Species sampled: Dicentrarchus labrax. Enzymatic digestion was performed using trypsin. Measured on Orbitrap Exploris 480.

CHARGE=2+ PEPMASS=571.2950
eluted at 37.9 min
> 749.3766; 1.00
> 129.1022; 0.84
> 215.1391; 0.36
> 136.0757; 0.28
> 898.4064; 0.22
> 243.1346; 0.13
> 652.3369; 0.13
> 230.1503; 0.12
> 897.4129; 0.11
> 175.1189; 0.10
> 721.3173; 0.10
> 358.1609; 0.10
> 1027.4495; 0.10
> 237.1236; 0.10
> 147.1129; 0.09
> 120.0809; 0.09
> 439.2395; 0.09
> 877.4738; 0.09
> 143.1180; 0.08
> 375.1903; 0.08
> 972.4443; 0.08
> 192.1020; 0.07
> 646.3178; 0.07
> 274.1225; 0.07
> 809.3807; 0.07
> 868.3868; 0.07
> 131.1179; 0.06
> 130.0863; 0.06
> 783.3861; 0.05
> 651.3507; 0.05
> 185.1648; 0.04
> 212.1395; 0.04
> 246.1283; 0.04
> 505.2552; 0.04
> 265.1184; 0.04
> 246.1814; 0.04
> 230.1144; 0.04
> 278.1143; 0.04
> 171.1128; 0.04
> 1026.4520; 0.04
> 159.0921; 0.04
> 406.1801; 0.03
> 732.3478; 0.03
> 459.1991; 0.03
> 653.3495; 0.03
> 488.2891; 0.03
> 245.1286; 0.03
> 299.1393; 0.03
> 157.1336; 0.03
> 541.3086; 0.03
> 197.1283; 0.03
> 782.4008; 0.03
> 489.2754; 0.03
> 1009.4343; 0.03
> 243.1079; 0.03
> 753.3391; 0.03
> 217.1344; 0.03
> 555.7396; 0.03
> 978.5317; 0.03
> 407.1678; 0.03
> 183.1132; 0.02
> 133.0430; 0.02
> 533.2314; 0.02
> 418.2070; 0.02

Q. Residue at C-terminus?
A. That is arginine (R).

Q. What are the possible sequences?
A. YTKPFVC[+57.0215]AR
Reliability: 99%
Not ruled out: none

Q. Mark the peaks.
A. 120.0809 is imm(F), 133.0430 is imm(C(cam)), 136.0757 is imm(Y), 175.1189 is y(1), 237.1236 is a(2), 265.1184 is b(2), 375.1903 is y(6) 2+, 439.2395 is y(7) 2+, 505.2552 is y(4), 732.3478 is y(6)-NH3, 749.3766 is y(6), 877.4738 is y(7)

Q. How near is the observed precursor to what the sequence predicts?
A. The calculated value is m/z 571.2948, and the resulting error is +0.4 ppm.